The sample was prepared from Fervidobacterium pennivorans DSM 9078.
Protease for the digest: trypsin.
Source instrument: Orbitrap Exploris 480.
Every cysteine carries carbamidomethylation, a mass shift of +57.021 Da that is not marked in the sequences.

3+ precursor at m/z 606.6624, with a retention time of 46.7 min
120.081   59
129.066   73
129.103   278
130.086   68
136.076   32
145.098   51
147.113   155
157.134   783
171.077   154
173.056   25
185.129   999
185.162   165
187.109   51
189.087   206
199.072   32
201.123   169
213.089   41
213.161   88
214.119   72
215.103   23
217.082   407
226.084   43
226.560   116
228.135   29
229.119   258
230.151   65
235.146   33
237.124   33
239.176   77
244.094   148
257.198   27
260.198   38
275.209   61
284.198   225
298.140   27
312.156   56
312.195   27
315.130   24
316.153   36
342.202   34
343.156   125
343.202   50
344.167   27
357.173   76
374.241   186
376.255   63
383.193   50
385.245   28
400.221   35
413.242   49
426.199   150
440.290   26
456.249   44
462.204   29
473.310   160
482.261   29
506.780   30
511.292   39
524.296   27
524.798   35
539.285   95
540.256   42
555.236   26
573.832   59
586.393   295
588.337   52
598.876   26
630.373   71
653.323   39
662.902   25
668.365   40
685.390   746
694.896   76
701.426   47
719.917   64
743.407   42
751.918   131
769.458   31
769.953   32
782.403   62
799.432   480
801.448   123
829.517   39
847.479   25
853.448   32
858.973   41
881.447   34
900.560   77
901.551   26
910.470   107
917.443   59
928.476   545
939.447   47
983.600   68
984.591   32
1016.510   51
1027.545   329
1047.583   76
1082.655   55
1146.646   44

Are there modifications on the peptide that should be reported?
Yep: oxidation on M8.

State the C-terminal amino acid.
Residue: lysine (K).

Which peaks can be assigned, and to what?
| m/z | ion |
|---|---|
| 129.103 | y1-H2O |
| 130.086 | y1-NH3 |
| 147.113 | y1 |
| 189.087 | a2 |
| 199.072 | b2-H2O |
| 217.082 | b2 |
| 257.198 | y2-H2O |
| 275.209 | y2 |
| 298.140 | b3-H2O |
| 312.195 | internal PLT |
| 316.153 | b3 |
| 342.202 | y6-H2O++ |
| 376.255 | y3 |
| 440.290 | internal PLTK |
| 456.249 | internal VNEL |
| 462.204 | internal M(ox)AKD |
| 524.296 | y9++ |
| 524.798 | y9++ isotope |
| 573.832 | y10++ |
| 586.393 | y5 |
| 630.373 | y11++ |
| 694.896 | y12++ |
| 701.426 | y6 |
| 719.917 | y13-CH4SO++ |
| 743.407 | y13-NH3++ |
| 751.918 | y13++ |
| 769.458 | y14-CH4SO++ |
| 769.953 | y14-CH4SO++ isotope |
| 801.448 | y14++ |
| 829.517 | y7 |
| 858.973 | y15++ |
| 900.560 | y8 |
| 1047.583 | y9 |
| 1082.655 | y10-CH4SO |
| 1146.646 | y10 |

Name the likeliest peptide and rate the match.
TDVNELVM(ox)AKDPLTKK
Match confidence: 0.99
Likely interfering peptide: ALVENPDVNIK (2+, m/z 606.34): b2 185.129, y2 260.198, b3 284.198, y3 374.241, b4 413.242, y4 473.310, y5 588.337, y6 685.390, y7 799.432, y8 928.476, y9 1027.545